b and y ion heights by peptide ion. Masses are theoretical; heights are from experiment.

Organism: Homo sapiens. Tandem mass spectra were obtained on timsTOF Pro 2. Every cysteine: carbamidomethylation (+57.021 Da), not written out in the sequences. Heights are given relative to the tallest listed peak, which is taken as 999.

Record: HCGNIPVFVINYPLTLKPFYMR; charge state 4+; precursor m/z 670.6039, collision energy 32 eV
389.687/702 <b7++>
469.161/279 <b4>
582.245/599 <b5>
633.357/999 <y10++>
713.344/400 <y5>
714.889/621 <y11++>
771.911/450 <y12++>
778.366/481 <b7>
828.453/675 <y13++>
841.439/463 <y6>
877.987/364 <y14++>
925.435/590 <b8>
951.521/432 <y15++>
954.523/414 <y7>
1024.503/220 <b9>
1168.655/279 <y9>
1265.708/117 <y10>

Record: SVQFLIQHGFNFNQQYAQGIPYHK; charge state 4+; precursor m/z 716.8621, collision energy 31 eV
315.166/580 <b3>
447.235/709 <y3>
457.248/999 <y8++>
544.288/837 <y4>
714.393/649 <y6>
723.860/452 <y12++>
766.886/837 <b13++>
830.915/675 <b14++>
842.452/632 <y7>
913.489/632 <y8>
956.460/734 <y16++>
1076.552/444 <y9>
1204.611/632 <y10>

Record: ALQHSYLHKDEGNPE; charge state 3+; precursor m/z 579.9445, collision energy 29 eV
245.113/666 <y2>
537.278/226 <b5>
661.828/999 <b11++>
690.339/464 <b12++>
713.323/464 <y12++>
747.360/595 <b13++>
777.353/595 <y13++>
813.425/404 <b7>
950.484/291 <b8>
1078.579/83 <b9>

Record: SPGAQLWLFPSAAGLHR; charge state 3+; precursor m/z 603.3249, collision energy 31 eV
312.178/329 <y2>
312.682/999 <y6++>
356.198/514 <y7++>
404.725/818 <y8++>
478.259/640 <y9++>
482.283/303 <y4>
553.320/325 <y5>
554.293/400 <b6>
624.358/198 <y6>
711.390/573 <y7>
740.373/464 <b7>
808.442/557 <y8>
817.428/160 <b16++>
853.457/169 <b8>
955.511/392 <y9>
1000.525/232 <b9>
1068.595/148 <y10>

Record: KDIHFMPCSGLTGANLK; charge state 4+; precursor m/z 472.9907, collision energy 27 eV
260.197/745 <y2>
386.694/847 <b6++>
494.272/982 <b4>
502.298/643 <y5>
587.263/999 <b10++>
603.346/525 <y6>
641.341/762 <b5>
716.430/474 <y7>
772.381/838 <b6>
773.452/787 <y8>

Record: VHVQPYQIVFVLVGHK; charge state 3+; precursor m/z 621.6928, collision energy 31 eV
284.172/803 <y2>
336.203/680 <b3>
341.193/398 <y3>
362.692/999 <b6++>
400.245/963 <y7++>
464.262/688 <b4>
483.264/941 <b8++>
553.346/87 <y5>
561.314/449 <b5>
652.414/521 <y6>
655.866/854 <b11++>
700.408/876 <y12++>
724.378/637 <b6>
764.438/572 <y13++>
799.482/818 <y7>
852.436/847 <b7>
882.501/695 <y15++>
898.551/753 <y8>
965.520/666 <b8>
1011.635/492 <y9>
1064.589/174 <b9>
1139.693/384 <y10>
1399.810/166 <y12>

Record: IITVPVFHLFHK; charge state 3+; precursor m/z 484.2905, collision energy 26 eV
512.790/796 <y8++>
524.344/748 <b5>
544.324/634 <y4>
562.324/700 <y9++>
681.383/796 <y5>
828.452/999 <y6>
927.520/485 <y7>
1024.573/467 <y8>

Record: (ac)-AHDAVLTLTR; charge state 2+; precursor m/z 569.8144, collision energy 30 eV
490.298/953 <y4>
536.246/983 <b5>
603.382/999 <y5>
702.451/938 <y6>
773.488/845 <y7>
888.515/415 <y8>